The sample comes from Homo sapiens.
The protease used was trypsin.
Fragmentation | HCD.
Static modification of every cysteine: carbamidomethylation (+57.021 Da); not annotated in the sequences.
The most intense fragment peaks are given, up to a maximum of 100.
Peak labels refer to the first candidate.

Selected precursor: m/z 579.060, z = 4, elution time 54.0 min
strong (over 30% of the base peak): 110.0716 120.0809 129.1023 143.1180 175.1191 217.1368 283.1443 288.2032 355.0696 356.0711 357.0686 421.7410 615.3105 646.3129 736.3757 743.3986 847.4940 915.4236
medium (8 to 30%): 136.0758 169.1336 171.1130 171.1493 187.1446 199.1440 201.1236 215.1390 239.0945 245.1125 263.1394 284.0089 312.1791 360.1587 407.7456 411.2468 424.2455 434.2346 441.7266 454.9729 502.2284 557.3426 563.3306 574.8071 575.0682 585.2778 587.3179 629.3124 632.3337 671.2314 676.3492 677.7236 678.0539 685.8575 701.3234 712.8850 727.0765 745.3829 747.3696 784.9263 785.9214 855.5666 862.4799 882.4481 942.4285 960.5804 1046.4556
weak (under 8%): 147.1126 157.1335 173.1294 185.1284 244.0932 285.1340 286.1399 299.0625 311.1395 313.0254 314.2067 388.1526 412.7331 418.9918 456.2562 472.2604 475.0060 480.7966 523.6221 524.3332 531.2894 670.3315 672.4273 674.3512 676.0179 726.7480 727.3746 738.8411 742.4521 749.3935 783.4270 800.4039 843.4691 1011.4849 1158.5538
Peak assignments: y2 (288.2032); Imm-F (120.0809); Imm-H (110.0716); y5 (646.3129); y1 (175.1191); b5 (615.3105); b6 (743.3986); b7(2+) (421.7410); y12(2+) (736.3757); y10(2+) (629.3124); y6 (745.3829); y7(2+) (441.7266); b4 (502.2284); y11(2+) (685.8575); a5 (587.3179); y13(2+) (785.9214); p-NH3(4+) (574.8071); y7 (882.4481); b13(2+) (784.9263); y9 (1158.5538); b7-H2O(2+) (412.7331); y4 (531.2894); y6-H2O (727.3746); y8 (1011.4849); b13(3+) (523.6221); b17(3+) (676.0179); int(VTL) (314.2067); b8(2+) (472.2604)
Candidate sequences:
* TDREIKVTLVFEHVDQDLR | near certain
Modified residues: none
Formula: C101H165N29O33
Calculated mass: 2312.2125 Da
Bond coverage: 14 of 18
Source protein: Cyclin-dependent kinase 4 (CDK4, P11802)
Position in protein: 83-101
Precursor neutral mass: 2312.211 Da
Order not shown by the fragments: T1-E4, Q16-D17